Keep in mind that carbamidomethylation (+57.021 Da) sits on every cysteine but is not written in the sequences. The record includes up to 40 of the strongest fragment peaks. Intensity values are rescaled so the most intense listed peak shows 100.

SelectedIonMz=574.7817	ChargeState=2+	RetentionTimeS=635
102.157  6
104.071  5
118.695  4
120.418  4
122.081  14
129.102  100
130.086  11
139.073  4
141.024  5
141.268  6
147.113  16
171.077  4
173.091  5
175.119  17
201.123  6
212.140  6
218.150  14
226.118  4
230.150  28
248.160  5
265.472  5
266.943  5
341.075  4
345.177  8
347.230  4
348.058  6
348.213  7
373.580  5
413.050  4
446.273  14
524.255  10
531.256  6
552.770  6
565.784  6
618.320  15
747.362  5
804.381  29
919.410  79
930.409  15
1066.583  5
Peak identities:
175.119	y1+
446.273	y4+
618.320	y6+
747.362	y7+
804.381	y8+
919.410	y9+
524.255	y10++
230.150	b2+
345.177	b3+
212.140	b2-H2O+
Match: TKDGEGDIASR
ID confidence: very strong
Formula: C45H77N15O20 | Bonds covered: 7 of 10 | Source protein: Uncharacterized protein (AXG93_1862s1210, A0A176W837) | Position in protein: 1381-1391 | Taxon: Marchantia polymorpha | Neutral mass: 1147.549 Da

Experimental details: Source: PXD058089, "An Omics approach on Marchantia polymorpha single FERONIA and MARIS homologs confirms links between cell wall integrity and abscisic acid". The sample under study is from Marchantia polymorpha. Conditions of this sample: run type: fraction series; material: thallus with rhizoids; pooled conditions: Tak-1, Tak-2, Mpfer-1, Mpmri-1; extract: strong cation exchange fractionation; fraction: SCX fraction 6. Enzymatic digestion was performed using trypsin. Spectra from Q Exactive Plus, fragmentation method HCD.